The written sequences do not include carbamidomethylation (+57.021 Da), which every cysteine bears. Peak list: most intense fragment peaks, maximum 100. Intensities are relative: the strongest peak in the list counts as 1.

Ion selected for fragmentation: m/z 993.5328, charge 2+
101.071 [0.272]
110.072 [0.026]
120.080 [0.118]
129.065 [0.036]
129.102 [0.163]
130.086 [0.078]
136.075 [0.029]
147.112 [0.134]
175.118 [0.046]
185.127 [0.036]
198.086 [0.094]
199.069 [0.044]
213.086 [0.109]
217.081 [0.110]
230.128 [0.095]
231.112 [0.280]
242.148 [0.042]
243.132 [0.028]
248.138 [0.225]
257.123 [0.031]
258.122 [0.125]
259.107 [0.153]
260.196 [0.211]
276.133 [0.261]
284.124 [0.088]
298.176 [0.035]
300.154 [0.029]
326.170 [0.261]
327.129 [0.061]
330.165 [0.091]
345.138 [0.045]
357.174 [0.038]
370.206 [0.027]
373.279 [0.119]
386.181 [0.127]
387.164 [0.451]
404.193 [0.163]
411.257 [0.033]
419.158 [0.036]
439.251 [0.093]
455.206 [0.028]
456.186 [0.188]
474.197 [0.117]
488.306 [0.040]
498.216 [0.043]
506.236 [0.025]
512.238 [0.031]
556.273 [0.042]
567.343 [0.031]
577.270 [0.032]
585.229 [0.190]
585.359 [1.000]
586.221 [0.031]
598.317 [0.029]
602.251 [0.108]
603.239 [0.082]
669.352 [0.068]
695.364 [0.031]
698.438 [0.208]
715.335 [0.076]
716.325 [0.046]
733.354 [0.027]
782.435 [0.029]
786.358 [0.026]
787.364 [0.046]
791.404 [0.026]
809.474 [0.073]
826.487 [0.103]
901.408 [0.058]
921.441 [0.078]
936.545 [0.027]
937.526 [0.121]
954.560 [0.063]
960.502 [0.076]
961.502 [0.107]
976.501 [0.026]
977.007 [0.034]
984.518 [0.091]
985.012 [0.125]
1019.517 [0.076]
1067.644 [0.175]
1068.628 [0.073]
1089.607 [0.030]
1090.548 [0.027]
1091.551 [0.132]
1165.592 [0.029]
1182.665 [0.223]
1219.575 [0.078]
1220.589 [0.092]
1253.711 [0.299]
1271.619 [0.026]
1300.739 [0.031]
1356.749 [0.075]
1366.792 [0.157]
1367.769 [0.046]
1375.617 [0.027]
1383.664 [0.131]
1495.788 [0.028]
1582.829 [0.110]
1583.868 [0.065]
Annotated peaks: 147.112: y1 +K, 260.196: y2 +L, 373.279: y3 +I, 488.306: y4 +D, 585.359: y5 +P, 698.438: y6 +L, 954.560: y8 +QQ, 1067.644: y9 +L, 1182.665: y10 +D, 1253.711: y11 +A, 1366.792: y12 +L, 276.133: b2 +QF, 404.193: b3 +Q, 733.354: b6 +SQ(+0.98)L, 129.102: y1-H2O, 130.086: y1-NH3, 567.343: y5-H2O, 809.474: y7-NH3, 936.545: y8-H2O, 937.526: y8-NH3, 258.122: b2-H2O, 259.107: b2-NH3, 386.181: b3-H2O, 387.164: b3-NH3, 474.197: b4-NH3, 602.251: b5-H2O, 603.239: b5-NH3, 715.335: b6-H2O, 716.325: b6-NH3, 787.364: b7-NH3, 901.408: b8-H2O, 101.071: a1, 248.138: a2, 984.518: p-H2O++, 985.012: p-NH3++, 185.127: LA internal, 199.069: SQ(+0.98)-H2O internal, 213.086: PD internal, 217.081: SQ(+0.98) internal, 242.148: LQ internal, 243.132: Q(+0.98)L internal, 257.123: QQ internal, 300.154: LAD internal, 326.170: LPD internal, 327.129: QSQ(+0.98)-H2O internal, 330.165: SQ(+0.98)L internal, 345.138: QSQ(+0.98) internal, 357.174: DLQ internal, 370.206: LQQ internal, 439.251: LPDI internal, 120.080: imm. F
Hits:
* QFQSQ(+0.98)LADLQQLPDILK, 0.99
PTMs: deamidation on Q5
Monoisotopic mass: 1985.0470 Da
Precursor mass error: +2.1 ppm
Cleavages seen: 13 of 16
Taxon: Homo sapiens
Residues the ladder does not order: Q1-F2, S4-Q5

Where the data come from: The sample is from Homo sapiens. Sample conditions: material: ejaculated spermatozoa. Proteins were digested with trypsin. Fragmentation was carried out by HCD.